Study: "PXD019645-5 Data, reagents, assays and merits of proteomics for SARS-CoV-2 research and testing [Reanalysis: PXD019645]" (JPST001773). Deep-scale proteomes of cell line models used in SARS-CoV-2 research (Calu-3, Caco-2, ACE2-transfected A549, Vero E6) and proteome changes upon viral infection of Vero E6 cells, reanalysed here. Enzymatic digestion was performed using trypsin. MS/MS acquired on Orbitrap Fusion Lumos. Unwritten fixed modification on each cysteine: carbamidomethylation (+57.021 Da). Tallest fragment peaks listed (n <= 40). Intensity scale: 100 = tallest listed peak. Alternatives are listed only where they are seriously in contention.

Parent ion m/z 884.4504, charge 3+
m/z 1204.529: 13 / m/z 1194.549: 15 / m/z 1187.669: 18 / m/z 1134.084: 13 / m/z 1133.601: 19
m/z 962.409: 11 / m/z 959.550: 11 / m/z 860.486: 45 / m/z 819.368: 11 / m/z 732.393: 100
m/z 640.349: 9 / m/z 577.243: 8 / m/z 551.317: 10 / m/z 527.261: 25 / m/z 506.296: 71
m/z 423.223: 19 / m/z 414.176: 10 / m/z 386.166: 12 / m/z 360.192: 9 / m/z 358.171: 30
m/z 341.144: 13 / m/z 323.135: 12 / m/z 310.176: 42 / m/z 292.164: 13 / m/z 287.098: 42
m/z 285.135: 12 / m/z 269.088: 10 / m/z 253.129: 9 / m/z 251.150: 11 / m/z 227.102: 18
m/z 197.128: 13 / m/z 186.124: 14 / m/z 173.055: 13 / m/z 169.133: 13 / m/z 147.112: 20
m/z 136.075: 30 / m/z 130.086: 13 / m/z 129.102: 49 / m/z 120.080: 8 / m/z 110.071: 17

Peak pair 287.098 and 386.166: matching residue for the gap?
They sit 99.068 apart, and that matches valine (V) (residue mass 99.068).

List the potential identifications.
GDNVYEFHLEFLDLVKPEPVYK
Confidence: confident, 99%
Competing matches: -

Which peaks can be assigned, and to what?
y(1): 147.112
y(2): 310.176
y(4): 506.296
y(6): 732.393
y(7): 860.486
y(8): 959.550
y(10): 1187.669
y(18)++: 1133.601
b(2): 173.055
b(3): 287.098
b(4): 386.166
b(10): 1204.529
y(1)-H2O: 129.102
y(1)-NH3: 130.086
y(2)-H2O: 292.164
b(3)-H2O: 269.088
a(4): 358.171
PV-CO internal: 169.133
PV internal: 197.128
PE internal: 227.102
HL internal: 251.150
FH internal: 285.135
PVY internal: 360.192
EFH internal: 414.176
PEPV internal: 423.223
EFHL internal: 527.261
YEFH internal: 577.243
H immonium: 110.071
F immonium: 120.080
Y immonium: 136.075

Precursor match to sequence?
The calculated m/z is 884.4512, so the error is -1.0 ppm.

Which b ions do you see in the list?
b2, b3, b4 and b10.

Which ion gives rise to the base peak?
m/z 732.393, ion y(6), the last 6 residues (PEPVYK), charge 1+.

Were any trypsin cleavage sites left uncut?
No, none.